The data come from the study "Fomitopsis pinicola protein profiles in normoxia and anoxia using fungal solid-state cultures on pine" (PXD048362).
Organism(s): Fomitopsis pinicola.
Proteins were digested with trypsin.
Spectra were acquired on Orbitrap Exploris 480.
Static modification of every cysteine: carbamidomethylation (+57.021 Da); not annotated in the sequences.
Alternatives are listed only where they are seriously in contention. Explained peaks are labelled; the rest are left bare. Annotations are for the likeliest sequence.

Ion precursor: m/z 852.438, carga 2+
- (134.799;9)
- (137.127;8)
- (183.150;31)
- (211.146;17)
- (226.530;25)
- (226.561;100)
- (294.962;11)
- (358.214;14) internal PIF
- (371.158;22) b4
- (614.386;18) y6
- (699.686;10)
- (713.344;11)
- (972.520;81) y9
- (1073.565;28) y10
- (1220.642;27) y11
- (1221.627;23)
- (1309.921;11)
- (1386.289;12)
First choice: ASDPIFTPCTPTGVIK
Reliability: strong, 90%
Modified residues: only the fixed ones
Chemical formula: C76H122N18O24S
Matched intensity: 41%
Bond coverage: 5 of 15
Source protein: C-1-tetrahydrofolate synthase, cytoplasmic (FOMPIDRAFT_1126251, S8DZW3)
Residues: 144-159
Precursor neutral mass: 1702.861 Da
Stretches of unproven order: A1-P4, P8-T10, P11-K16